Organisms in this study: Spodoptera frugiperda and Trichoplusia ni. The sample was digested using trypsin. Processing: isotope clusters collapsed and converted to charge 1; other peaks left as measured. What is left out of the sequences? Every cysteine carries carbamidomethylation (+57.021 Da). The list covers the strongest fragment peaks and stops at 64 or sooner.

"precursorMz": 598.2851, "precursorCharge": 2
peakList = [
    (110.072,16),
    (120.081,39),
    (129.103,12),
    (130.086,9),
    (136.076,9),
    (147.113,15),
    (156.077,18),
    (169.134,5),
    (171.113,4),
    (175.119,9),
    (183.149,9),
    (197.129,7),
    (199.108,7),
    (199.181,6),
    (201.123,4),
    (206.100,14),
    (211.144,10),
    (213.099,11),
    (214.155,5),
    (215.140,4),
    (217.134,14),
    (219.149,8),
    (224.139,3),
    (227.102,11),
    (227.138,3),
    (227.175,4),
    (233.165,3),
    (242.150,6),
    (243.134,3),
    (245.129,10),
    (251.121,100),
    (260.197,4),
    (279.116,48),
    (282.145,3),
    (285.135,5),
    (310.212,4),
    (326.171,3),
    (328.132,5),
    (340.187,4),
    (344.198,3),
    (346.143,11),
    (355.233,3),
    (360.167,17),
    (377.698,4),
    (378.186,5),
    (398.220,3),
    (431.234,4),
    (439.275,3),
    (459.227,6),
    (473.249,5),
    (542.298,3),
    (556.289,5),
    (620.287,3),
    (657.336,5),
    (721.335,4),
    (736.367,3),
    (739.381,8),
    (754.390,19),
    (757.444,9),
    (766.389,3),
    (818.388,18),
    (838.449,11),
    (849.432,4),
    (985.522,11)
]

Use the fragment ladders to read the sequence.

Precursor m/z 598.2851, charge 2+, neutral mass 1194.556 Da.

Start at 19.018 (water plus a proton) and follow the y series from the C-terminus:
y1 156.077: +137.059 = H
y2 213.099: +57.022 = G
y3 360.167: +147.068 = F
y4 473.249: +113.082 = L/I
y5 620.287: +147.038 = M(+15.99)
y6 721.335: +101.048 = T
y7 818.388: +97.053 = P
How far from the last y ion to MH+? 377.17 = unidentified residues

Stepping through the b ions from the N-terminus, beginning from a proton (1.007):
b2 279.116: +278.109 = maybe D + Y, or F + M; order not shown
b3 378.186: +99.070 = V

These steps get as far as {278.109}VPTM(+15.99)LFGH, leaving the gaps open. I and L are not distinguished.

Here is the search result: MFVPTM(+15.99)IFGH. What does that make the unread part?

278.109: MF, 278.109 by calculation
Peptide mass: 1194.557 Da (calculated).

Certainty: secure, 99%
Assignments:
m/z 156.077: y1
m/z 213.099: y2
m/z 360.167: y3
m/z 473.249: y4
m/z 620.287: y5
m/z 721.335: y6
m/z 818.388: y7
m/z 459.227: y8++
m/z 279.116: b2
m/z 378.186: b3
m/z 556.289: y5-CH4SO
m/z 657.336: y6-CH4SO
m/z 754.390: y7-CH4SO
m/z 251.121: a2
m/z 169.134: int(VP-CO)
m/z 171.113: int(PT-CO)
m/z 197.129: int(VP)
m/z 199.108: int(PT)
m/z 328.132: int(PTM(+15.99)-H2O)
m/z 344.198: int(FVP)
m/z 346.143: int(PTM(+15.99))
m/z 110.072: Imm-H
m/z 120.081: Imm-F